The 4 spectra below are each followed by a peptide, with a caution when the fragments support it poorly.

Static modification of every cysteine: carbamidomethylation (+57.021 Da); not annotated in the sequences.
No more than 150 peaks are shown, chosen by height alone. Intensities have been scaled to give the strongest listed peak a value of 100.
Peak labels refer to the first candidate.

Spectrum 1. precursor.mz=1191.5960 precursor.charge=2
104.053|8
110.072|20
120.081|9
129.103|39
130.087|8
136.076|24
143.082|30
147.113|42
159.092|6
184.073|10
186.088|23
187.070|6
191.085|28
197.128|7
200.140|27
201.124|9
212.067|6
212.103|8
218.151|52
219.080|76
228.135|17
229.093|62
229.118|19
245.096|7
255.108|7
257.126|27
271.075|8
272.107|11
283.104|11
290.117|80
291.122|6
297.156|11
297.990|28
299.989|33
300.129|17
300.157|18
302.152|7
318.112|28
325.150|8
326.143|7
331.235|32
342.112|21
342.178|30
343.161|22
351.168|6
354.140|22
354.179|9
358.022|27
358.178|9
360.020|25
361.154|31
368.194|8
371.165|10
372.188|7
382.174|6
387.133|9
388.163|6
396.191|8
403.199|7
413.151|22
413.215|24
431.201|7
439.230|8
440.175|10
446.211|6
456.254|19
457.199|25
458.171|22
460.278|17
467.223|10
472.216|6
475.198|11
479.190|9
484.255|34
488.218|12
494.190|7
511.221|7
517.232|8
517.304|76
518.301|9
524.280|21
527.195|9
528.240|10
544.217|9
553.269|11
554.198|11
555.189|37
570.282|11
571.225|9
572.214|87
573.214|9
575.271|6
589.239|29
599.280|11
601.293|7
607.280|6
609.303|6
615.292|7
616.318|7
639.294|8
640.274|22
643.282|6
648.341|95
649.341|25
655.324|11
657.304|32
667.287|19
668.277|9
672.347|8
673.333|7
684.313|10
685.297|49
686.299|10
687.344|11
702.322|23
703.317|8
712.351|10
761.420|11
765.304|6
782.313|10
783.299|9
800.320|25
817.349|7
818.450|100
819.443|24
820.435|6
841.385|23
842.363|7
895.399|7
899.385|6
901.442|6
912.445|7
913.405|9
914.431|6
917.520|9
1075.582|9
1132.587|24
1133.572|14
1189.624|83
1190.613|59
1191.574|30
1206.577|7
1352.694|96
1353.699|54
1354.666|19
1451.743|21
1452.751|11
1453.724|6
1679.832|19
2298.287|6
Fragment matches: nothing assigned
Top hit: unknown

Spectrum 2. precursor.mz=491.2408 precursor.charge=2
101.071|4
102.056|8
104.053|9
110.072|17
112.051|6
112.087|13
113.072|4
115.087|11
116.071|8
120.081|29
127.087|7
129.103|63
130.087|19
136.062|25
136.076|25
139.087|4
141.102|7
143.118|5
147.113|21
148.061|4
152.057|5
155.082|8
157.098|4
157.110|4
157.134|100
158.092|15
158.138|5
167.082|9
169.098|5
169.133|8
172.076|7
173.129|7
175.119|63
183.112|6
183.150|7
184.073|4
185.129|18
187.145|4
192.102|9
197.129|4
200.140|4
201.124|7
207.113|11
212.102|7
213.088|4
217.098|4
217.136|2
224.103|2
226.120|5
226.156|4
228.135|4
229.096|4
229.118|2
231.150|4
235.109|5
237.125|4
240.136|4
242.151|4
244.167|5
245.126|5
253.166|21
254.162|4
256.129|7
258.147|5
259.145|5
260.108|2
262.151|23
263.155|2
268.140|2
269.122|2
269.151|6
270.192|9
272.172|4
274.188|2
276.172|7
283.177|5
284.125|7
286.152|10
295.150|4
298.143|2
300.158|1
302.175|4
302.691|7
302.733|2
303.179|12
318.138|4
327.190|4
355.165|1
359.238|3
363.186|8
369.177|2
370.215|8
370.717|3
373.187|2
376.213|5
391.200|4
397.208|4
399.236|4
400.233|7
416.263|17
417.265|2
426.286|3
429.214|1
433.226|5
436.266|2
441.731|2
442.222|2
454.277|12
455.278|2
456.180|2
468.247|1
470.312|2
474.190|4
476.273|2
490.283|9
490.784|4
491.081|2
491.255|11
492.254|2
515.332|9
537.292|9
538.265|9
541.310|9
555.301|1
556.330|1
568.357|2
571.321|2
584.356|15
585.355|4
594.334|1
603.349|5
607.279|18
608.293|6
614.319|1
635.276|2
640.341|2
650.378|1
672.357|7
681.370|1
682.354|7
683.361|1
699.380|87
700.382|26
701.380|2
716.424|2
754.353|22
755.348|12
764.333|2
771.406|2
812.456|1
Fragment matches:
y1 +R	175.119
y2 +Q	303.179
y3 +L	416.263
y4 +V	515.332
b2 +AI	185.129
b3 +D	300.158
y1-H2O	157.110
y1-NH3	158.092
y2-NH3	286.152
y3-NH3	399.236
y5-H3PO4	584.356
y6-H3PO4	699.380
b4-H3PO4	369.177
b5-H3PO4	468.247
a2	157.134
Imm-Q	101.071
Imm-R-NH3	112.087
a2 M+1	158.138
y3 M+1	417.265
y5-H3PO4 M+1	585.355
y6-H3PO4 M+1	700.382
y6-H3PO4 M+2	701.380
Top hit: AIDS(+79.97)VLQR, good, 90%
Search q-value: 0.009
Taxon: Neurospora crassa
Stretches of unproven order: A1-I2

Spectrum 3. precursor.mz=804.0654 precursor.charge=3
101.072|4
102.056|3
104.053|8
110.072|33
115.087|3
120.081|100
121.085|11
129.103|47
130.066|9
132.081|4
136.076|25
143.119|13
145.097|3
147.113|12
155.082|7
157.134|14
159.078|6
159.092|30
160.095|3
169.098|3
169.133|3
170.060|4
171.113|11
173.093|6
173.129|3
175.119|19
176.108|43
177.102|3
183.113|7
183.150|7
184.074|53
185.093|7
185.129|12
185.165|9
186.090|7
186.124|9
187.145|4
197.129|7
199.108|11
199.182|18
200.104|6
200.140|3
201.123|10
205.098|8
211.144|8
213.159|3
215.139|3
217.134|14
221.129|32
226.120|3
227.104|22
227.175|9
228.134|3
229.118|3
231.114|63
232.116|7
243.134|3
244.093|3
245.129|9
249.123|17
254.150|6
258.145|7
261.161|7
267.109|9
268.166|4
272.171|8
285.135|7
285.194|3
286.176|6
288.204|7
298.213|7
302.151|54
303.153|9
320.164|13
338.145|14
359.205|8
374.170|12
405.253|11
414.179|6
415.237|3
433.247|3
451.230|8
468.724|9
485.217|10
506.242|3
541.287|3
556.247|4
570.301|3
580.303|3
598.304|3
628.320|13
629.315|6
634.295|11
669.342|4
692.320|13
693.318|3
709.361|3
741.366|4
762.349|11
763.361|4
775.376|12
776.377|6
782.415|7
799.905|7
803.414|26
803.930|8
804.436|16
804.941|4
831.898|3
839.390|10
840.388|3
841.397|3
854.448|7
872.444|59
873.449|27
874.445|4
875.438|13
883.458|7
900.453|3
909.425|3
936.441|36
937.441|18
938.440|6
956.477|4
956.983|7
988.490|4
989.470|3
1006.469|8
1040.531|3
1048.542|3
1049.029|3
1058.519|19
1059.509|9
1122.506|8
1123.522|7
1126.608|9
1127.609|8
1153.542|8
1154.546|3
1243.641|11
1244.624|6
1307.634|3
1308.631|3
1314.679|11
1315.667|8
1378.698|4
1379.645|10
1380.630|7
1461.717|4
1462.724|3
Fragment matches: nothing assigned
Top hit: not identified

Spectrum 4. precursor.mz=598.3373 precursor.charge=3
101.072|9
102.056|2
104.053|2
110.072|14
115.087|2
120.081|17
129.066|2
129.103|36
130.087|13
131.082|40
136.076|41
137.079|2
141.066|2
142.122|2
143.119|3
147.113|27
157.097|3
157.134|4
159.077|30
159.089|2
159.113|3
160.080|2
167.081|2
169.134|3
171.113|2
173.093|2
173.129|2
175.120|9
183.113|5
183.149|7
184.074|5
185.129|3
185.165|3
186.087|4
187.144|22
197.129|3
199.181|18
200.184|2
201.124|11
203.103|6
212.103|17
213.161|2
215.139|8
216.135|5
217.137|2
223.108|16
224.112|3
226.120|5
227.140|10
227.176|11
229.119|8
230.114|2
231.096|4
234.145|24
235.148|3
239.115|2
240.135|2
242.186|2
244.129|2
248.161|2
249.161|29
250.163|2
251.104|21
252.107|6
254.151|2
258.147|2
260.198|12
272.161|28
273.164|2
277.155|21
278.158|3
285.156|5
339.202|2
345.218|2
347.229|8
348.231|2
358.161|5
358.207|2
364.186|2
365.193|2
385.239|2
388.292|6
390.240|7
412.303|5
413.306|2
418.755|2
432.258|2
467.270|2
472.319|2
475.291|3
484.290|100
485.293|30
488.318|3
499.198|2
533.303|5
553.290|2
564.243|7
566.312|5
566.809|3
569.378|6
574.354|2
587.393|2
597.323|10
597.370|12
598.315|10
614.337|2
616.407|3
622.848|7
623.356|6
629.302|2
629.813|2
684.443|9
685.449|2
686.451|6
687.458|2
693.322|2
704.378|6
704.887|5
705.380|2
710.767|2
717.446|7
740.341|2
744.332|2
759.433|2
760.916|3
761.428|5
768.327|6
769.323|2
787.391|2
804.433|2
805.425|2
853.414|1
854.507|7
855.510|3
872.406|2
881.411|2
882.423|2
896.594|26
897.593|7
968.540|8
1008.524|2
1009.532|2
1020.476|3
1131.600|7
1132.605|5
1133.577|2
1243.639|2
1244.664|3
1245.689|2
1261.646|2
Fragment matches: nothing assigned
Top hit: unassigned

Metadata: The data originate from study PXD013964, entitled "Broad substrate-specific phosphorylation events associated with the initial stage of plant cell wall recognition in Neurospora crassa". Sample organism: Neurospora crassa. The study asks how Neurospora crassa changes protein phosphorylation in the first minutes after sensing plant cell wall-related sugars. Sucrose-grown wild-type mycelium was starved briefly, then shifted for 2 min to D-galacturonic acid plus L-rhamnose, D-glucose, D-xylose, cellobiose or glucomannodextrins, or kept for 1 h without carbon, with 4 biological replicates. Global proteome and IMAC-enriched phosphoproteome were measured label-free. Peptides were produced with trypsin as the protease. Acquisition instrument: Q Exactive.